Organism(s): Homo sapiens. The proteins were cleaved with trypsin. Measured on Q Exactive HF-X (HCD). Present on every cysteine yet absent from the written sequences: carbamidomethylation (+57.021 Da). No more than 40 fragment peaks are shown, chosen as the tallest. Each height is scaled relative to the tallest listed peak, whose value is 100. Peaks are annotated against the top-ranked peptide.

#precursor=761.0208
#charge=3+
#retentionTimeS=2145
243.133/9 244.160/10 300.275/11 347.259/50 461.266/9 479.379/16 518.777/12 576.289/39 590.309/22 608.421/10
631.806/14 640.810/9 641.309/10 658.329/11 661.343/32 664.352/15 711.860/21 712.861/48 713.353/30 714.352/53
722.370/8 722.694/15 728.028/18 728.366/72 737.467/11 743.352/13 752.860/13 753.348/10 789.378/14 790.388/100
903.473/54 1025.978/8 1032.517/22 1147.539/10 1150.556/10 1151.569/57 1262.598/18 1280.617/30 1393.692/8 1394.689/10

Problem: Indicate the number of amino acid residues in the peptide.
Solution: Its length is 20 residues.

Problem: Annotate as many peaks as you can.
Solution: y3 +PVK[Label:2H(4)] (347.259), y4 +K[Label:2H(4)] (479.379), y5 +E (608.421), y6 +E (737.467), b5 (461.266), b6 +E (590.309), b7 +A (661.343), b8 +E (790.388), b9 +L (903.473), b10 +E (1032.517), b11 +D (1147.539), y9-H3PO4 2+ (518.777), y10-H3PO4 (1151.569), y10-H3PO4 2+ (576.289), y11-H3PO4 (1280.617), y11-H3PO4 2+ (640.810), y12-H3PO4 (1393.692), y19-H3PO4 2+ (1025.978), b3-NH3 (244.160), precursor-H3PO4 3+ (728.366), internal-EL (243.133), y11-H3PO4 2+ isotope (641.309), y12-H3PO4 isotope (1394.689)

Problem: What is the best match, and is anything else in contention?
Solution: K[Label:2H(4)]GAAEEAELEDS[Phospho]DDEEK[Label:2H(4)]PVK[Label:2H(4)] (99%)